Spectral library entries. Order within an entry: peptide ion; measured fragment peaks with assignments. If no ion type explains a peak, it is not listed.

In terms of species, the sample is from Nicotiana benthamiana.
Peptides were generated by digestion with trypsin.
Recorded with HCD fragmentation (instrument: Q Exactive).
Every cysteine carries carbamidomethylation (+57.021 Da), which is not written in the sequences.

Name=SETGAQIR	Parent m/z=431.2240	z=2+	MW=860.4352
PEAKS
m/z 159.077 intensiteit 179 <TG internal>
m/z 175.119 intensiteit 249 <y1>
m/z 189.087 intensiteit 602 <a2>
m/z 217.082 intensiteit 380 <b2>
m/z 288.203 intensiteit 93 <y2>
m/z 399.236 intensiteit 51 <y3-NH3>
m/z 416.262 intensiteit 113 <y3>
m/z 422.223 intensiteit 60 <p-H2O++>
m/z 487.299 intensiteit 147 <y4>
m/z 544.321 intensiteit 498 <y5>
m/z 645.368 intensiteit 999 <y6>
m/z 756.405 intensiteit 51 <y7-H2O>
How sure: 0.99

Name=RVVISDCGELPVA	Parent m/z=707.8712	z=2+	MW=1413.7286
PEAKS
m/z 169.133 intensiteit 430 <PV-CO internal>
m/z 183.148 intensiteit 19 <LP-CO internal>
m/z 187.071 intensiteit 37 <GE internal>
m/z 189.123 intensiteit 58 <y2>
m/z 197.128 intensiteit 469 <PV internal>
m/z 211.144 intensiteit 33 <LP internal>
m/z 268.165 intensiteit 19 <y3-H2O>
m/z 286.176 intensiteit 708 <y3>
m/z 310.212 intensiteit 27 <LPV internal>
m/z 347.102 intensiteit 27 <CGE internal>
m/z 355.245 intensiteit 40 <b3>
m/z 399.261 intensiteit 57 <y4>
m/z 440.332 intensiteit 16 <a4>
m/z 468.329 intensiteit 86 <b4>
m/z 508.744 intensiteit 55 <b9++>
m/z 555.363 intensiteit 24 <b5>
m/z 613.813 intensiteit 20 <b11++>
m/z 670.388 intensiteit 131 <b6>
m/z 830.418 intensiteit 61 <b7>
m/z 887.439 intensiteit 71 <b8>
m/z 988.486 intensiteit 72 <a9>
m/z 1016.481 intensiteit 917 <b9>
m/z 1101.571 intensiteit 348 <a10>
m/z 1111.565 intensiteit 29 <b10-H2O>
m/z 1129.565 intensiteit 999 <b10>
How sure: 0.99

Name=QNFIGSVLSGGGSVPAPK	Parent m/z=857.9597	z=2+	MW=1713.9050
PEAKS
m/z 225.098 intensiteit 144 <b2-H2O>
m/z 226.081 intensiteit 72 <b2-NH3>
m/z 226.154 intensiteit 71 <y2-H2O>
m/z 243.108 intensiteit 509 <b2>
m/z 244.165 intensiteit 520 <y2>
m/z 262.117 intensiteit 52 <NF internal>
m/z 372.164 intensiteit 171 <b3-H2O>
m/z 373.149 intensiteit 322 <b3-NH3>
m/z 390.176 intensiteit 611 <b3>
m/z 412.255 intensiteit 999 <y4>
m/z 485.248 intensiteit 63 <b4-H2O>
m/z 486.230 intensiteit 189 <b4-NH3>
m/z 503.260 intensiteit 95 <b4>
m/z 511.325 intensiteit 83 <y5>
m/z 543.255 intensiteit 114 <b5-NH3>
m/z 655.379 intensiteit 54 <y7>
m/z 712.393 intensiteit 87 <y8>
m/z 728.373 intensiteit 83 <b7-H2O>
m/z 769.424 intensiteit 294 <y9>
m/z 841.454 intensiteit 73 <b8-H2O>
m/z 848.950 intensiteit 172 <p-H2O++>
m/z 849.458 intensiteit 254 <p-H2O++ M+1>
m/z 969.535 intensiteit 603 <y11>
m/z 1068.603 intensiteit 200 <y12>
m/z 1155.636 intensiteit 195 <y13>
m/z 1212.656 intensiteit 888 <y14>
m/z 1285.658 intensiteit 62 <b14-H2O>
m/z 1325.740 intensiteit 275 <y15>
m/z 1453.734 intensiteit 50 <b16-H2O>
m/z 1472.818 intensiteit 111 <y16>
How sure: 0.99

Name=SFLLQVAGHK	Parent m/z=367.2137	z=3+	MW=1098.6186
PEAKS
m/z 195.087 intensiteit 91 <GH internal>
m/z 199.180 intensiteit 612 <LL-CO internal>
m/z 207.112 intensiteit 999 <a2>
m/z 227.175 intensiteit 146 <LL internal>
m/z 233.165 intensiteit 82 <FL-CO internal>
m/z 235.107 intensiteit 291 <b2>
m/z 242.149 intensiteit 81 <LQ internal>
m/z 261.159 intensiteit 77 <FL internal>
m/z 266.125 intensiteit 77 <AGH internal>
m/z 266.159 intensiteit 60 <y2-H2O>
m/z 284.172 intensiteit 92 <y2>
m/z 311.670 intensiteit 55 <y6-NH3++>
m/z 341.191 intensiteit 123 <y3>
m/z 348.191 intensiteit 169 <b3>
m/z 355.235 intensiteit 45 <LLQ internal>
m/z 376.724 intensiteit 55 <y7++>
m/z 412.229 intensiteit 292 <y4>
m/z 461.274 intensiteit 45 <b4>
m/z 511.298 intensiteit 250 <y5>
m/z 622.328 intensiteit 226 <y6-NH3>
m/z 639.356 intensiteit 192 <y6>
m/z 752.440 intensiteit 133 <y7>
How sure: 0.99